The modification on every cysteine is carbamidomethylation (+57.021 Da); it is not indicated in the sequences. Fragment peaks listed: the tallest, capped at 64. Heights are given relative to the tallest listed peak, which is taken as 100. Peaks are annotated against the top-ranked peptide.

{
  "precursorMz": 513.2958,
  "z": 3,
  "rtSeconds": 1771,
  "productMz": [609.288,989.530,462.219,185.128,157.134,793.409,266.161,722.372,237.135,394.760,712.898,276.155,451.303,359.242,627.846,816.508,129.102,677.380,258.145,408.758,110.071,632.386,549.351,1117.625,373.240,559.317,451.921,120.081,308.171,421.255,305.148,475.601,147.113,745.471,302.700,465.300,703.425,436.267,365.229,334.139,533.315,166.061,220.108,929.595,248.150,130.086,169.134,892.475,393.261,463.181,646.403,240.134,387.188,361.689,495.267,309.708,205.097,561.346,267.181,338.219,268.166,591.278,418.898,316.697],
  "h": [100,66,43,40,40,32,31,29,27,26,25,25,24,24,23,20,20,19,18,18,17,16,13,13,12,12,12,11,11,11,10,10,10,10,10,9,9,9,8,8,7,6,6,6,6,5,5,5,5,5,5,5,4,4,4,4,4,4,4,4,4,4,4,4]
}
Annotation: {"immonium H": 110.07, "immonium F": 120.08, "y1-H2O": 129.10, "y1-NH3": 130.09, "y1": 147.11, "a2": 157.13, "b2": 185.13, "int. FG": 205.10, "int. VH": 237.14, "y2-H2O": 258.15, "int. HK": 266.16, "int. PVA": 268.17, "y2": 276.16, "y5²⁺": 305.15, "int. AVH": 308.17, "int. FGE": 334.14, "y6²⁺": 361.69, "int. VHK": 365.23, "b7²⁺": 373.24, "y3-H2O": 387.19, "a4": 393.26, "b8²⁺": 408.76, "y11³⁺": 418.90, "b4": 421.26, "int. AVHK": 436.27, "y12³⁺": 451.92, "y4": 462.22, "int. FGEE": 463.18, "b9²⁺": 465.30, "y13³⁺": 475.60, "y9²⁺": 495.27, "b5": 549.35, "y10²⁺": 559.32, "y5-H2O": 591.28, "y5": 609.29, "y11²⁺": 627.85, "b6": 646.40, "y12²⁺": 677.38, "y13²⁺": 712.90, "y6": 722.37, "b7": 745.47, "y7": 793.41, "b8": 816.51, "y8": 892.48, "b9": 929.60, "y9": 989.53, "y10": 1117.63}
Proposed peptide: LAVHKPVAIFGEEK
Estimated confidence: high
Also possible: nothing close
Mass error: -0.5 ppm
Explained intensity: 83%
Cleavages seen: 12 of 13
Neutral mass: 1536.866 Da
Order not shown by the fragments: G11-E12

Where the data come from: Experimental condition: run type: standard. Fragmented using HCD. No biological sample was used; the peptides were synthesised.